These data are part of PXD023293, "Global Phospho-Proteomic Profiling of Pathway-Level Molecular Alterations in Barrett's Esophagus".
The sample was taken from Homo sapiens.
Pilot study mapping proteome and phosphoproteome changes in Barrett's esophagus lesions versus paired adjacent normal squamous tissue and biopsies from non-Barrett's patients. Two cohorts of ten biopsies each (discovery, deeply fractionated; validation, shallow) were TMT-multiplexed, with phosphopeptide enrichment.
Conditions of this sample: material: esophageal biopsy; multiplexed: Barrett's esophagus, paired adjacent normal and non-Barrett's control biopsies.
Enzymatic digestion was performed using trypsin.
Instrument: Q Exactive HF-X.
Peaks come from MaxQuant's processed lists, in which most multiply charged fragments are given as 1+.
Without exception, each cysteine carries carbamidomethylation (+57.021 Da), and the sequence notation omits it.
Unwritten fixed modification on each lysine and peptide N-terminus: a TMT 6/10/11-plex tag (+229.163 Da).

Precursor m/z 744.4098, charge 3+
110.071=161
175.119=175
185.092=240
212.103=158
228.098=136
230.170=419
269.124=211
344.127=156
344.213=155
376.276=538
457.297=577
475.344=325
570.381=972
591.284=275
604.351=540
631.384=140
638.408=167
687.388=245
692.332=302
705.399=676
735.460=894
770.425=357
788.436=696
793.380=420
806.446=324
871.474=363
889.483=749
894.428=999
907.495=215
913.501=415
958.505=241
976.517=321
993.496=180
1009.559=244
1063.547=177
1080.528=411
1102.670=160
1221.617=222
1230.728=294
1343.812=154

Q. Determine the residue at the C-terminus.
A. The residue is lysine (K).

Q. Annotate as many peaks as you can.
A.
intact tag 230.170
internal PNG 269.124
internal PMD 344.127
b1 344.213
y1 376.276
b2 457.297
y2 475.344
b3 570.381
y3 638.408
y4 735.460
b6 913.501

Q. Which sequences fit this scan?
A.
1) NLIPMDPNGLSDPYVK | 99%

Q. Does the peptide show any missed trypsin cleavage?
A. Zero missed sites.

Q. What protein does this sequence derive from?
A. Protein kinase C alpha type (PRKCA, P17252), residues 182 to 197 (shared; other genes: 1).

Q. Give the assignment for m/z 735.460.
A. Peak m/z 735.460 -> y4: the last 4 residues (PYVK), charge 1+.

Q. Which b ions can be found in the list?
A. b1, b2, b3 and b6.